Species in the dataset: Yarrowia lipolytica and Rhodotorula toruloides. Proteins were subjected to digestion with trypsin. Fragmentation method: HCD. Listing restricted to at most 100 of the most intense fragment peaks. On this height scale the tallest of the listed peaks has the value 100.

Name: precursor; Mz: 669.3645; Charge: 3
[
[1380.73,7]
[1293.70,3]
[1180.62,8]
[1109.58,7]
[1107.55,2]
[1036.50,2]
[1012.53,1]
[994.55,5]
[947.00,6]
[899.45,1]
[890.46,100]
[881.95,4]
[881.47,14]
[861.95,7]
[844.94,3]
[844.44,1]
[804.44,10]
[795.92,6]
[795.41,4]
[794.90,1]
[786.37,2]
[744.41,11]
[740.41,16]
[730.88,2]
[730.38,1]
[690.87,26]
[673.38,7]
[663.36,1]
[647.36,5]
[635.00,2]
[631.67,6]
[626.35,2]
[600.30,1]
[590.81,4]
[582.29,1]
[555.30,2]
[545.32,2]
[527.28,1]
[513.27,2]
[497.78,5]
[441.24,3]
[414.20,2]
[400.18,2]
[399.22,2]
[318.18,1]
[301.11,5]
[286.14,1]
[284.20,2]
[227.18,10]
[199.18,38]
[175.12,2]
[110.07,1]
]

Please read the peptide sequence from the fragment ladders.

Precursor m/z 669.3645 at 3+ works out to 2005.072 Da neutral mass.

Reading from the C-terminal end, the y series starts at water plus a proton (19.018):
y1 175.12: +156.10 = R
y 545.32: +370.20 = a stretch of undetermined residues
y 673.38: +128.06 = perhaps Q, or A + G (order unknown)
y 744.41: +71.03 = A
y 881.47: +137.06 = H
y 994.55: +113.08 = L/I
y 1109.58: +115.03 = D
y 1180.62: +71.04 = A
y 1293.70: +113.08 = L/I
y 1380.73: +87.03 = S
Gap between the last y ion and the whole peptide (MH+): 625.35 = a stretch of undetermined residues

b fragments, read from the N-terminus, starting with one proton (1.007):
b2 227.18: +226.17 = perhaps L/I + L/I
b3 284.20: +57.02 = G
b4 399.22: +115.02 = D
b5 527.28: +128.06 = Q
b6 626.35: +99.07 = V
b 1012.53: +386.18 = a stretch of undetermined residues

That gives (226.17 Da)GDQVSLADLHA(128.06 Da)(370.20 Da)R; these steps do not settle the rest. Leu and Ile weigh the same, so both are written L.

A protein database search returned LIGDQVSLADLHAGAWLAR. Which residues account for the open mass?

LI weighs 226.168, for the gap of 226.17.
GA weighs 128.059, for the gap of 128.06.
WLA weighs 370.200, for the gap of 370.20.
Calculated mass 2005.075 Da; observed 2005.072 Da.

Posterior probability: 99%
Interpreted peaks:
immonium H: 110.07
y1+: 175.12
a2+: 199.18
b2+: 227.18
b3+: 284.20
internal-IGD: 286.14
internal-GDQ: 301.11
b4+: 399.22
internal-GDQV: 400.18
internal-IGDQ: 414.20
y8++: 441.24
y9++: 497.78
b5+: 527.28
y4+: 545.32
y10++: 555.30
y11++: 590.81
b6+: 626.35
y18+++: 631.67
y12++: 647.36
parent-H2O+++: 663.36
y6+: 673.38
y13++: 690.87
y14++: 740.41
y7+: 744.41
y15-NH3++: 795.92
y15++: 804.44
y16++: 861.95
y8+: 881.47
y17-NH3++: 881.95
y17++: 890.46
y18++: 947.00
y9+: 994.55
b10+: 1012.53
y10+: 1109.58
y11+: 1180.62
y12+: 1293.70
y13+: 1380.73